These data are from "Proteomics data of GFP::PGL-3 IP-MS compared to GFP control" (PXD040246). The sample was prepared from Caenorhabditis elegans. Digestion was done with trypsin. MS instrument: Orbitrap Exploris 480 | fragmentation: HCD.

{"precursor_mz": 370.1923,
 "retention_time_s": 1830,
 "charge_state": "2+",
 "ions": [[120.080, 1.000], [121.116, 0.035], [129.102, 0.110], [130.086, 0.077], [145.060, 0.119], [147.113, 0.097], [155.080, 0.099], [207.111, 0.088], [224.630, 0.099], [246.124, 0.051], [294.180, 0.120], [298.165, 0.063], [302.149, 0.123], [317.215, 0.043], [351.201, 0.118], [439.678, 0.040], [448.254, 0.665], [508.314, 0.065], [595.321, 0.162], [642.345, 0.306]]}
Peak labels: imm. F 120.080, y1-H2O 129.102, y1-NH3 130.086, b2 145.060, y1 147.113, int. PG 155.080, y4²⁺ 224.630, y2 294.180, y5²⁺ 298.165, int. FPG 302.149, y3 351.201, y4 448.254, y5 595.321
Top candidate: GSFPGFK
ID confidence: confident
Mods: none; Chemical formula: C36H50N8O9; Mass error: -0.0 ppm; Cleavages seen: 5 of 6; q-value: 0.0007; Organism: Caenorhabditis elegans; Order taken from the database: G1-S2